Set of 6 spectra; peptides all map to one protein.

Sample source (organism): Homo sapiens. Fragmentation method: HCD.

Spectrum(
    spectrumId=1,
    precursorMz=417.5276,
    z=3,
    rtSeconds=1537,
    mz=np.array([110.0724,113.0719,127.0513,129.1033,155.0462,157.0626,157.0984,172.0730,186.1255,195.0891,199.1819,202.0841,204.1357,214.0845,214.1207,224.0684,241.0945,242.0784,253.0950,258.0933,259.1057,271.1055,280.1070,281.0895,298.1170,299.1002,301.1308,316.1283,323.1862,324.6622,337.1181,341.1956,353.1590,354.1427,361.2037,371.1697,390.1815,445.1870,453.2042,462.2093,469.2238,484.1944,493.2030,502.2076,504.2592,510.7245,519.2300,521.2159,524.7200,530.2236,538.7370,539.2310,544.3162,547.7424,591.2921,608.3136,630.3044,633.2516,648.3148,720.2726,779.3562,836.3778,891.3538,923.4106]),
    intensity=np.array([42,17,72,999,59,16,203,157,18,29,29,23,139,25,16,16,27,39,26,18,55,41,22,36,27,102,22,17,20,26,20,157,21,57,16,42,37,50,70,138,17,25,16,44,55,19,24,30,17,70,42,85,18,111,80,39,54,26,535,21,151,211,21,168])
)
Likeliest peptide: GVGNSGMGSYHGK (firm, 99%)
Peak annotations: 204.1357 [y2]; 341.1956 [y3]; 504.2592 [y4]; 591.2921 [y5]; 648.3148 [y6]; 324.6622 [y6(2+)]; 779.3562 [y7]; 390.1815 [y7(2+)]; 836.3778 [y8]; 923.4106 [y9]; 462.2093 [y9(2+)]; 519.2300 [y10(2+)]; 547.7424 [y11(2+)]; 157.0984 [b2]; 214.1207 [b3]; 323.1862 [y3-18]; 630.3044 [y6-18]; 453.2042 [y9-18(2+)]; 538.7370 [y11-18(2+)]; 539.2310 [y11-17(2+)]; 129.1033 [a2]; 186.1255 [a3]; 172.0730 [internal GN]; 195.0891 [internal HG]; 202.0841 [internal NS]; 241.0945 [internal GNS-18]; 259.1057 [internal GNS]; 301.1308 [internal YH]; 316.1283 [internal GNSG]; 445.1870 [internal GSYH]; 110.0724 [H immonium]

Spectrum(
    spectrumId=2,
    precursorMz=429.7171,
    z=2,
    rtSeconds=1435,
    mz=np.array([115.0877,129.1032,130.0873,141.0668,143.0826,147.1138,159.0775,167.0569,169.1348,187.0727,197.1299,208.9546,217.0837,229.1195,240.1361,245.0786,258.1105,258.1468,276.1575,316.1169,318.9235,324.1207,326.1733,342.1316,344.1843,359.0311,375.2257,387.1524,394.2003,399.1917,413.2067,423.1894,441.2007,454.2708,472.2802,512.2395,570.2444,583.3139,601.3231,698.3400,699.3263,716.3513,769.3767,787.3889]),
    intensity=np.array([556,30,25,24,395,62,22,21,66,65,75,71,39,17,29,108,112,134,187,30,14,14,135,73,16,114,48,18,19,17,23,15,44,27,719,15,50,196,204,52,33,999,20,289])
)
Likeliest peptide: AADEPVEK (firm, 99%)
Peak annotations: 147.1138 [y1]; 276.1575 [y2]; 375.2257 [y3]; 472.2802 [y4]; 601.3231 [y5]; 716.3513 [y6]; 787.3889 [y7]; 394.2003 [y7(2+)]; 143.0826 [b2]; 258.1105 [b3]; 387.1524 [b4]; 129.1032 [y1-18]; 130.0873 [y1-17]; 258.1468 [y2-18]; 454.2708 [y4-18]; 583.3139 [y5-18]; 698.3400 [y6-18]; 699.3263 [y6-17]; 769.3767 [y7-18]; 115.0877 [a2]; 159.0775 [internal AD-28]; 169.1348 [internal PV-28]; 187.0727 [internal AD]; 197.1299 [internal PV]; 217.0837 [internal DE-28]; 229.1195 [internal VE]; 245.0786 [internal DE]; 316.1169 [internal ADE]; 324.1207 [internal DEP-18]; 326.1733 [internal EPV]; 342.1316 [internal DEP]; 441.2007 [internal DEPV]

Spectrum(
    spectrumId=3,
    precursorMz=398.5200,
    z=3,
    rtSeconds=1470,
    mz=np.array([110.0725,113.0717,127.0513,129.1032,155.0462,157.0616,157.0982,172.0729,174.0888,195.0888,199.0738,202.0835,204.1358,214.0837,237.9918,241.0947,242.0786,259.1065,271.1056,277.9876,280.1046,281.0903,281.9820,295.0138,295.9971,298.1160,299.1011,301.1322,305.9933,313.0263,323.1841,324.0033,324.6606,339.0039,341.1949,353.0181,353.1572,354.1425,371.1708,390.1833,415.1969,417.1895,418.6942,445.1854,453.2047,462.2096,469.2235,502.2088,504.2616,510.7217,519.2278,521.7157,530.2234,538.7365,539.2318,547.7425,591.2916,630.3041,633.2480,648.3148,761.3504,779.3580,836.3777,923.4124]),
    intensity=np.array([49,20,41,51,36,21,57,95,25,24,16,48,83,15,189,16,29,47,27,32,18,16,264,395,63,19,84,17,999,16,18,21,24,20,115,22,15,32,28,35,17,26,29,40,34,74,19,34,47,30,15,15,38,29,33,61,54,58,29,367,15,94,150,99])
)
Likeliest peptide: VGNSGMGSYHGK (firm, 99%)
Peak annotations: 204.1358 [y2]; 341.1949 [y3]; 504.2616 [y4]; 591.2916 [y5]; 648.3148 [y6]; 324.6606 [y6(2+)]; 779.3580 [y7]; 390.1833 [y7(2+)]; 836.3777 [y8]; 418.6942 [y8(2+)]; 923.4124 [y9]; 462.2096 [y9(2+)]; 519.2278 [y10(2+)]; 547.7425 [y11(2+)]; 157.0982 [b2]; 415.1969 [b5]; 323.1841 [y3-18]; 630.3041 [y6-18]; 761.3504 [y7-18]; 453.2047 [y9-18(2+)]; 510.7217 [y10-17(2+)]; 538.7365 [y11-18(2+)]; 539.2318 [y11-17(2+)]; 129.1032 [a2]; 241.0947 [internal GNS-18]; 259.1065 [internal GNS]; 445.1854 [internal GSYH]; 110.0725 [H immonium]

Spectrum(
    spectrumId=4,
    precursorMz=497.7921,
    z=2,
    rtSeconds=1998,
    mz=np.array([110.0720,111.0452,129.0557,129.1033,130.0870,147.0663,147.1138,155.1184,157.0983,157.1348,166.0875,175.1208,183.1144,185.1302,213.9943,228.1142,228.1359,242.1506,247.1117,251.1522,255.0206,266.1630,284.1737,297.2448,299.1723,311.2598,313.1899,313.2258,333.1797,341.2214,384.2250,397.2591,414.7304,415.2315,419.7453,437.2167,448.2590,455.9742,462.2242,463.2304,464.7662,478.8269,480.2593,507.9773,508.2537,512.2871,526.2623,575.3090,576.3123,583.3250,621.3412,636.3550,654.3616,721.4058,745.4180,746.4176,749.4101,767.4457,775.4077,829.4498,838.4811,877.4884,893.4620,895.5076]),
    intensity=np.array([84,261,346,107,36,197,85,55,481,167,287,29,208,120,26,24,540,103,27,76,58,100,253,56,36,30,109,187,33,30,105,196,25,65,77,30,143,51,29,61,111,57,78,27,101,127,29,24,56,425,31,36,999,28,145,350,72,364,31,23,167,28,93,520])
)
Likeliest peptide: VGALAADLHK (firm, 99%)
Peak annotations: 147.1138 [y1]; 284.1737 [y2]; 397.2591 [y3]; 512.2871 [y4]; 583.3250 [y5]; 654.3616 [y6]; 767.4457 [y7]; 384.2250 [y7(2+)]; 838.4811 [y8]; 419.7453 [y8(2+)]; 895.5076 [y9]; 448.2590 [y9(2+)]; 157.0983 [b2]; 228.1359 [b3]; 341.2214 [b4]; 130.0870 [y1-17]; 266.1630 [y2-18]; 636.3550 [y6-18]; 877.4884 [y9-18]; 129.1033 [a2]; 313.2258 [a4]; 157.1348 [internal AL-28]; 185.1302 [internal AL]; 242.1506 [internal GAL]; 251.1522 [internal LH]; 313.1899 [internal GALA]; 437.2167 [internal ADLH]; 110.0720 [H immonium]

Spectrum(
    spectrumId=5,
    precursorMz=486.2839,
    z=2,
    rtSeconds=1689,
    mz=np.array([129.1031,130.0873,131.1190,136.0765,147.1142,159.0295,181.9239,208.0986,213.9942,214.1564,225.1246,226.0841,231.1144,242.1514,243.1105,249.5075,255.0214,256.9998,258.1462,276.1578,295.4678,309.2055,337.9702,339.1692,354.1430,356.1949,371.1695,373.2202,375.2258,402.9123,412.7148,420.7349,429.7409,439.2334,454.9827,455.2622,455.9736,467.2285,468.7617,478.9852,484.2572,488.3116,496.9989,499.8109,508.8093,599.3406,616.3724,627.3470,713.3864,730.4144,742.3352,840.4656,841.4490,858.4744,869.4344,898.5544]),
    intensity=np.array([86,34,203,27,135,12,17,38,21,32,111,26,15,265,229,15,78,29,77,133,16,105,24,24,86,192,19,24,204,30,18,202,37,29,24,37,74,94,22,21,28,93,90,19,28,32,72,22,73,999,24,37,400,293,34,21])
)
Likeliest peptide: IQNQIVEK (firm, 99%)
Peak annotations: 147.1142 [y1]; 276.1578 [y2]; 375.2258 [y3]; 488.3116 [y4]; 616.3724 [y5]; 730.4144 [y6]; 858.4744 [y7]; 429.7409 [y7(2+)]; 242.1514 [b2]; 356.1949 [b3]; 484.2572 [b4]; 129.1031 [y1-18]; 130.0873 [y1-17]; 258.1462 [y2-18]; 599.3406 [y5-17]; 713.3864 [y6-17]; 840.4656 [y7-18]; 841.4490 [y7-17]; 420.7349 [y7-18(2+)]; 225.1246 [b2-17]; 339.1692 [b3-17]; 467.2285 [b4-17]; 214.1564 [a2]; 243.1105 [internal QN]; 371.1695 [internal QNQ]; 455.2622 [internal NQIV]

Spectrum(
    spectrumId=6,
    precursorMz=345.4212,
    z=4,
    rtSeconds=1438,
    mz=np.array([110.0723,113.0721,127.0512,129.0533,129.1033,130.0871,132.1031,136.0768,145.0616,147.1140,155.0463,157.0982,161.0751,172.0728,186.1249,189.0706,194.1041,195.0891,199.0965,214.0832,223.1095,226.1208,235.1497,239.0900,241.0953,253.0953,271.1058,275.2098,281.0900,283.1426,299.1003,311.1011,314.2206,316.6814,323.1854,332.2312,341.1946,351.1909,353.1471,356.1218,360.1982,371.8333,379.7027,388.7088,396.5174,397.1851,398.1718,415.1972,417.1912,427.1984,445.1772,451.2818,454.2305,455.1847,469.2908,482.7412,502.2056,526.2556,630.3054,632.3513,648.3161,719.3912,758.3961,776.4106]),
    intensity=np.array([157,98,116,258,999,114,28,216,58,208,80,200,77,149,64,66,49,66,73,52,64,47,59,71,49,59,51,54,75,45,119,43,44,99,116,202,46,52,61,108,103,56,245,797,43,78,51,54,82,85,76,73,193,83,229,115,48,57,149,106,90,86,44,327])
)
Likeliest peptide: GVGNSGMGSYHGKK (firm, 99%)
Peak annotations: 147.1140 [y1]; 275.2098 [y2]; 332.2312 [y3]; 469.2908 [y4]; 235.1497 [y4(2+)]; 632.3513 [y5]; 316.6814 [y5(2+)]; 719.3912 [y6]; 360.1982 [y6(2+)]; 776.4106 [y7]; 388.7088 [y7(2+)]; 454.2305 [y8(2+)]; 482.7412 [y9(2+)]; 526.2556 [y10(2+)]; 157.0982 [b2]; 415.1972 [b5]; 130.0871 [y1-17]; 314.2206 [y3-18]; 451.2818 [y4-18]; 351.1909 [y6-18(2+)]; 758.3961 [y7-18]; 379.7027 [y7-18(2+)]; 397.1851 [b5-18]; 398.1718 [b5-17]; 129.1033 [a2]; 186.1249 [a3]; 127.0512 [internal SG-18]; 145.0616 [internal SG]; 161.0751 [internal GM-28]; 172.0728 [internal GN]; 189.0706 [internal GM]; 195.0891 [internal HG]; 323.1854 [internal HGK]; 110.0723 [H immonium]; 136.0768 [Y immonium]

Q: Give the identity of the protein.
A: Aldehyde dehydrogenase, dimeric NADP-preferring (ALDH3A1, P30838).

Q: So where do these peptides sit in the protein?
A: VGALAADLHK (45-54), AADEPVEK (82-89), IQNQIVEK (256-263), GVGNSGMGSYHGK (404-416), GVGNSGMGSYHGKK (404-417), VGNSGMGSYHGK (405-416).

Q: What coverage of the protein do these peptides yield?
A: The covered part amounts to 40 of 453 residues (9%).